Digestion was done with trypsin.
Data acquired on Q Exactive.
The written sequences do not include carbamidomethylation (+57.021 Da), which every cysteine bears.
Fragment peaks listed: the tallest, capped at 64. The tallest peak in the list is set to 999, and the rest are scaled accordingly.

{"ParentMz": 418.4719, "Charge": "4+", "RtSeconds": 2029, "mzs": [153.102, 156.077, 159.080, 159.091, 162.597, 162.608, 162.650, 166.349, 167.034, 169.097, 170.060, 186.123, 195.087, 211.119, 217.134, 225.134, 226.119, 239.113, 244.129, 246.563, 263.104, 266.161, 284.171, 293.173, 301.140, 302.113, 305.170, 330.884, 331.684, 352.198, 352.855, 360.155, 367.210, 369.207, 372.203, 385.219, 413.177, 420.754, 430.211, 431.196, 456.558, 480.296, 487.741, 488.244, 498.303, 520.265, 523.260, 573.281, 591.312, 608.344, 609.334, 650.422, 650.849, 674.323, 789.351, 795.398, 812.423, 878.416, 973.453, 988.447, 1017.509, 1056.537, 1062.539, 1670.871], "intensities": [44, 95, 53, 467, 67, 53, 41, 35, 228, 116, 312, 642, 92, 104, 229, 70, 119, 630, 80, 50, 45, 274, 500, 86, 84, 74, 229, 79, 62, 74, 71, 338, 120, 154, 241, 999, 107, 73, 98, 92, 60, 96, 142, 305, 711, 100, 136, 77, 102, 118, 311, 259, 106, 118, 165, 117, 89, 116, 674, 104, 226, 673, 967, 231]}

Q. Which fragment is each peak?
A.
- immonium W, 159.091
- b(2)-17, 169.097
- b(2), 186.123
- internal-TH-28, 211.119
- internal-TH, 239.113
- internal-DK, 244.129
- internal-FD, 263.104
- y(2)-18, 266.161
- y(2), 284.171
- internal-WD, 302.113
- y(5)-17^2, 305.170
- internal-LTH, 352.198
- y(9)^3, 352.855
- internal-PFD, 360.155
- y(3)-18, 367.210
- b(3), 372.203
- y(3), 385.219
- internal-KWD, 430.211
- y(4)-18, 480.296
- b(8)^2, 487.741
- y(4), 498.303
- y(9)-17^2, 520.265
- b(9)^2, 523.260
- y(5)-18, 608.344
- y(5)-17, 609.334
- y(7)-17, 795.398
- y(7), 812.423
- y(9), 1056.537
- precursor, 1670.871

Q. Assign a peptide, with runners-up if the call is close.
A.
1. GKWDKPFDAQLTHK (prob. 99%)

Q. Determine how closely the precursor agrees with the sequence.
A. The error is +0.5 ppm relative to the theoretical m/z of 418.4717.

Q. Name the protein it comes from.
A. Alpha-1-antitrypsin homolog (LOC113121172, A0A6P6RNI1, Carassius auratus), residues 225 to 238; number of other genes with the same peptide: 3.

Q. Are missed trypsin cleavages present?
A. Cleavage was missed after K2, for a total of 1.

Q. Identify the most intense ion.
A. The ion observed at m/z 385.219 is y(3). It represents the last 3 residues (THK), charge 1+.